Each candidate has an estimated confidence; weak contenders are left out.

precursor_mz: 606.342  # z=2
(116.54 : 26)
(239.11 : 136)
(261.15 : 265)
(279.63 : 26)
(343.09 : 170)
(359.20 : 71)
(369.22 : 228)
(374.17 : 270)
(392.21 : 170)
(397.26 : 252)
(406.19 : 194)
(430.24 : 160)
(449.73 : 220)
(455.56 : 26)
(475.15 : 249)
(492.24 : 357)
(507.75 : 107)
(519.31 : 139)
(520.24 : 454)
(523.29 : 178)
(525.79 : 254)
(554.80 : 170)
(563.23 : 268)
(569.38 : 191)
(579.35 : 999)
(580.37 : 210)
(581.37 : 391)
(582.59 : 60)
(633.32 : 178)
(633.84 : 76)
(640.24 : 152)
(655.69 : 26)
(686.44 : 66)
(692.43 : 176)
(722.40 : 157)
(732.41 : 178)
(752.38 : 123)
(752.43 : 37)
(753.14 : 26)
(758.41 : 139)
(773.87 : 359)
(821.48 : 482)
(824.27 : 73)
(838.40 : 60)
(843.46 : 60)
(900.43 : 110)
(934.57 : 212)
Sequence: YNIELPLPPR - very high
PTMs: none
Elemental formula: C57H90N14O15
Calculated mass: 1210.6710 Da
Protein's organism: Saccharomyces cerevisiae
Measured neutral mass: 1210.669 Da
Interpreted peaks: 369.22 = y(3); 374.17 = b(3)-17; 492.24 = a(4); 520.24 = b(4); 579.35 = y(5); 633.32 = b(5); 692.43 = y(6); 821.48 = y(7); 843.46 = b(7); 934.57 = y(8)

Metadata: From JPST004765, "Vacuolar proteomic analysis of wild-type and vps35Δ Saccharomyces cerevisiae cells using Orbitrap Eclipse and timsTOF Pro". Organism(s): Saccharomyces cerevisiae. Recorded for this sample: strain: BY4741; material: isolated vacuoles; genotype: wild type; time: stationary phase. enzyme=trypsin.